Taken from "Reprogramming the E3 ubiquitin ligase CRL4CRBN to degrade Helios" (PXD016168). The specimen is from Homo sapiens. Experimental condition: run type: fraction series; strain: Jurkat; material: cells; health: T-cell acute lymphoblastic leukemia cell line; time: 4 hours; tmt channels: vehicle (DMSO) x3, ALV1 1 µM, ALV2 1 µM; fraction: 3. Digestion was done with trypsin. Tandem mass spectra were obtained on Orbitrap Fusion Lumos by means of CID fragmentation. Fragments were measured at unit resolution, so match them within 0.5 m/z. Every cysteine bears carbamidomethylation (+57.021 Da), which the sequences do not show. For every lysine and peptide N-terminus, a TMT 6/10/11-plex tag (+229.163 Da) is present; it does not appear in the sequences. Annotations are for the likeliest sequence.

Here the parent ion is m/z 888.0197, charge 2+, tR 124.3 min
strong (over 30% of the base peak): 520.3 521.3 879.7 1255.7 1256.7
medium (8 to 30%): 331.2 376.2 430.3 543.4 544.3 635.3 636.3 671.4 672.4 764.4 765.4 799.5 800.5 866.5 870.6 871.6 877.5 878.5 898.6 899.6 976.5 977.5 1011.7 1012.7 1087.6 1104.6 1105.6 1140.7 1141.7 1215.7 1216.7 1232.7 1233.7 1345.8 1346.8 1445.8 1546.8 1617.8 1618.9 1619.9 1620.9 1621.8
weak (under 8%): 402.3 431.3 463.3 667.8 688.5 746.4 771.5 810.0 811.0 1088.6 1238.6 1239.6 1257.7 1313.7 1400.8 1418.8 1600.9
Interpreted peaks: 376.2 (y1 +K); 463.3 (y2 +S); 520.3 (y3 +G); 635.3 (y4 +D); 764.4 (y5 +E); 877.5 (y6 +I); 976.5 (y7 +V); 1104.6 (y8 +Q); 1232.7 (y9 +Q); 1345.8 (y10 +L); 331.2 (b1 +T); 430.3 (b2 +V); 543.4 (b3 +L); 671.4 (b4 +Q); 799.5 (b5 +Q); 898.6 (b6 +V); 1011.7 (b7 +I); 1140.7 (b8 +E); 1255.7 (b9 +D); 746.4 (y5-H2O); 1087.6 (y8-NH3); 1215.7 (y9-NH3); 1238.6 (b9-NH3); 402.3 (a2); 771.5 (a5); 870.6 (a6); 521.3 (y3 iso1); 1088.6 (y8-NH3 iso1); 1239.6 (b9-NH3 iso1)
Proposed peptide: TVLQQVIEDGSK, probability 99%
Modified residues: only the fixed ones
Share of listed intensity explained: 46%
Bond coverage: 11 of 11
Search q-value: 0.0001
Protein's organism: Homo sapiens
Order not shown by the fragments: none